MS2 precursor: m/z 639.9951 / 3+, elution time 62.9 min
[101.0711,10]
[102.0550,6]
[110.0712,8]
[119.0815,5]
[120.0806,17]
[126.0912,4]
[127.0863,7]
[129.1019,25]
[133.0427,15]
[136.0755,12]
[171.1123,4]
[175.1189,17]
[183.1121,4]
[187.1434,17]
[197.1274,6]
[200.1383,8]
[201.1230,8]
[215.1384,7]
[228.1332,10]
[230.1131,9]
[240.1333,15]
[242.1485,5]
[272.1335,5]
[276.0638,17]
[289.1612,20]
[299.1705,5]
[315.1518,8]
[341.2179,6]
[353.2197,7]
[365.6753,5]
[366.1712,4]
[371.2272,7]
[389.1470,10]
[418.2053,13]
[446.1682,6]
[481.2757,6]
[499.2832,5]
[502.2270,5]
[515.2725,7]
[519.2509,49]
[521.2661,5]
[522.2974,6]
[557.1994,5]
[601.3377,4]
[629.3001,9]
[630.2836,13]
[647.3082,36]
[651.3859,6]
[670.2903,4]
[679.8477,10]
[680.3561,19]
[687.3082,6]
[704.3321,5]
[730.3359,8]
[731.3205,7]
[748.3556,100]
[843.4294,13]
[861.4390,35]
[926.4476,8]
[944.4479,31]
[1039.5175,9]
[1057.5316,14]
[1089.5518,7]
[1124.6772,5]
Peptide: EKLQGLC[Carbamidomethyl]DLLTQTENR (99%)
Monoisotopic mass: 1916.9626 Da; Explained intensity: 72%; Bond coverage: 11 of 15; Neutral mass: 1916.963 Da
Explained peaks:
- imm(Q), 101.0711
- a1, 102.0550
- imm(C(cam)), 133.0427
- int(GL), 171.1123
- y1, 175.1189
- int(LT-CO), 187.1434
- int(LT-H2O), 197.1274
- int(LT), 215.1384
- int(TQ), 230.1131
- b2-H2O, 240.1333
- int(LQ), 242.1485
- y2-NH3, 272.1335
- int(C[Carbamidomethyl]D), 276.0638
- y2, 289.1612
- int(LQG), 299.1705
- y5-H2O^2, 315.1518
- b3-H2O, 353.2197
- y6-H2O^2, 365.6753
- y6-NH3^2, 366.1712
- b3, 371.2272
- int(LC[Carbamidomethyl]D), 389.1470
- y3, 418.2053
- int(GLC[Carbamidomethyl]D), 446.1682
- b4-H2O, 481.2757
- b4, 499.2832
- y4-NH3, 502.2270
- y4, 519.2509
- y5-H2O, 629.3001
- y5-NH3, 630.2836
- y5, 647.3082
- b6-H2O, 651.3859
- y6, 748.3556
- y7-H2O, 843.4294
- y7, 861.4390
- b8, 944.4479
- b9-H2O, 1039.5175
- b9, 1057.5316
- y9, 1089.5518

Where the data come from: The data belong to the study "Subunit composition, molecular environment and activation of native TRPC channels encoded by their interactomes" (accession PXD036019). The study covers Mus musculus and Rattus norvegicus. The sample: material: brain plasma membrane-enriched fraction; genotype: TRPC1 knockout; treatment: affinity purification with anti-TRPC1 antibodies (1A+1B); extract: solubilised in ComplexioLyte CL-91. Enzyme: trypsin.